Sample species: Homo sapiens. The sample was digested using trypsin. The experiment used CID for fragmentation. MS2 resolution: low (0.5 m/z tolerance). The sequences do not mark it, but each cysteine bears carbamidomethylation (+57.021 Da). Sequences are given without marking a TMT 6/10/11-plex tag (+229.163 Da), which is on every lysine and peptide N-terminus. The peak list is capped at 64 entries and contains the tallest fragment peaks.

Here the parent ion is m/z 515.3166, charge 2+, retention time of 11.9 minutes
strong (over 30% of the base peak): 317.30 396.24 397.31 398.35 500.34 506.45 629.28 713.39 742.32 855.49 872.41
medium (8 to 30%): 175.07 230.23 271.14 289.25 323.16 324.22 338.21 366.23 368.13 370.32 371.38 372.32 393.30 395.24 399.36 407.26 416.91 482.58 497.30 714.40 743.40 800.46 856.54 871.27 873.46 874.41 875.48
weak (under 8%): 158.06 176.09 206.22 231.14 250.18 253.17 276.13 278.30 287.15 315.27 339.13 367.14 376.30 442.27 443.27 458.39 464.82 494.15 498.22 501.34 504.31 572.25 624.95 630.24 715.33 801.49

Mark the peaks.
y1 +R at 175.07; y4 +GIL at 458.39; y7 +PSA at 713.39; b1 +S at 317.30; b4 +PSA at 572.25; b5 +G at 629.28; b6 +I at 742.32; b7 +L at 855.49; y1-NH3 at 158.06; y2-NH3 at 271.14; b2-H2O at 396.24; a1 at 289.25; precursor-H2O++ at 506.45; b5 isotope at 630.24; y7 isotope at 714.40; b6 isotope at 743.40; b7 isotope at 856.54

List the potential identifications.
SPSAGILR
Reliability: 95%
Also possible: -

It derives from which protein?
Cell division cycle-associated protein 3 (CDCA3, Q99618), residues 29 to 36.

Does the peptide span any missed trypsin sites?
Zero missed sites.